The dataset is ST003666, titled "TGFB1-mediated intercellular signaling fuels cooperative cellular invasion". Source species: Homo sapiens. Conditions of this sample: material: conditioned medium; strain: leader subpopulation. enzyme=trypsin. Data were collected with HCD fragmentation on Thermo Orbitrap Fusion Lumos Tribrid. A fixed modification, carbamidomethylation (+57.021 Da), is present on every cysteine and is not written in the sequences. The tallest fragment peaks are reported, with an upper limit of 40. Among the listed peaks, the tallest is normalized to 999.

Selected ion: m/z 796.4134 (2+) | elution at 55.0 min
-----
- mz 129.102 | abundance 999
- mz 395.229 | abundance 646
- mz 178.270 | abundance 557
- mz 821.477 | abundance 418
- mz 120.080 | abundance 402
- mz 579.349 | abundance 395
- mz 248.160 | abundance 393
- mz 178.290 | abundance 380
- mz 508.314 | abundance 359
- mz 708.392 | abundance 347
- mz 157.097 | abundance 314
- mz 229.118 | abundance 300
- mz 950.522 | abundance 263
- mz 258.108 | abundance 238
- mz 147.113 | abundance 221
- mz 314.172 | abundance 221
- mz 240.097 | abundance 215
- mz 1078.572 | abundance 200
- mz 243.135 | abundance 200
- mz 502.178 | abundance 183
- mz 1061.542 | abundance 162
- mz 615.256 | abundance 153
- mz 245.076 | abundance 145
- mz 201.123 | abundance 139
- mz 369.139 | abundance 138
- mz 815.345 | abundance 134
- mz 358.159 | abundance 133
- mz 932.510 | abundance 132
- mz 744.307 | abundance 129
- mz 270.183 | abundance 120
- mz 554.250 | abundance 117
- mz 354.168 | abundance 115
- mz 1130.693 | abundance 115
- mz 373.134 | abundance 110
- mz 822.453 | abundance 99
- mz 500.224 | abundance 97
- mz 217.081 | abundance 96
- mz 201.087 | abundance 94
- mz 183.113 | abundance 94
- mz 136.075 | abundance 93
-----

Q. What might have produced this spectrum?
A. GVLDEQELEALFTK
Match confidence: 99%
Could also be: none

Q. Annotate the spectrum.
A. 120.080 [immonium F]; 129.102 [a2]; 147.113 [y1]; 157.097 [b2]; 201.087 [EA internal]; 201.123 [LD-CO internal]; 217.081 [DE-CO internal]; 229.118 [LD internal]; 240.097 [EQ-H2O internal]; 243.135 [EL internal]; 245.076 [DE internal]; 248.160 [y2]; 258.108 [EQ internal]; 270.183 [b3]; 314.172 [LEA internal]; 358.159 [LDE internal]; 373.134 [DEQ internal]; 395.229 [y3]; 502.178 [DEQE internal]; 508.314 [y4]; 579.349 [y5]; 708.392 [y6]; 821.477 [y7]; 932.510 [y8-H2O]; 950.522 [y8]; 1061.542 [y9-NH3]; 1078.572 [y9]